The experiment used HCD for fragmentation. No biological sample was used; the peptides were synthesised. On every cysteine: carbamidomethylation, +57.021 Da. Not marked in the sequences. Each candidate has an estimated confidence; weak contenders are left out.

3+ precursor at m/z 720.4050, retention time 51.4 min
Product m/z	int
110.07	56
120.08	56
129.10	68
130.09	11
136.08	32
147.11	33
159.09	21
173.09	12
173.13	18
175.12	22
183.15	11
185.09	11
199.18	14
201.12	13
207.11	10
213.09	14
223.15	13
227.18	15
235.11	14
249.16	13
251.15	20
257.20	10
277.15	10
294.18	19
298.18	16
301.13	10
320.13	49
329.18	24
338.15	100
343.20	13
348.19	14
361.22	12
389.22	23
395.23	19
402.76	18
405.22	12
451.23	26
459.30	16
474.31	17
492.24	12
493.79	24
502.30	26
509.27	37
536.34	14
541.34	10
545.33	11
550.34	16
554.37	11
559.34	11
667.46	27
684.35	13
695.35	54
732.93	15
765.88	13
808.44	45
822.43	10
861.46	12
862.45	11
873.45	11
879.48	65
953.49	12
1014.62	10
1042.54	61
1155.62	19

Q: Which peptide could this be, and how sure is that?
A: EAHIKKPSLLYALWNTFK
Match confidence: 0.99

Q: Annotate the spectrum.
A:
| m/z | ion |
|---|---|
| 338.15 | b3 |
| 129.10 | y1-H2O |
| 879.48 | y7 |
| 1042.54 | y8 |
| 110.07 | imm. H |
| 120.08 | imm. F |
| 695.35 | y5 |
| 320.13 | b3-H2O |
| 808.44 | y6 |
| 509.27 | y4 |
| 147.11 | y1 |
| 136.08 | imm. Y |
| 451.23 | b4 |
| 493.79 | b9-H2O^2+ |
| 159.09 | imm. W |
| 251.15 | internal HI |
| 294.18 | y2 |
| 1155.62 | y9 |
| 395.23 | y3 |
| 173.13 | internal SL-CO |
| 298.18 | internal PSL |
| 550.34 | b10-H2O^2+ |
| 732.93 | b13^2+ |
| 227.18 | internal LL |
| 235.11 | internal YA |
| 348.19 | internal LYA |
| 199.18 | internal LL-CO |
| 201.12 | internal SL |
| 223.15 | internal HI-CO |
| 173.09 | a2 |
| 861.46 | y7-H2O |
| 492.24 | y4-NH3 |
| 559.34 | b10^2+ |
| 130.09 | y1-NH3 |
| 185.09 | internal PS |
| 862.45 | y7-NH3 |
| 207.11 | internal YA-CO |
| 257.20 | internal KK |
| 277.15 | y2-NH3 |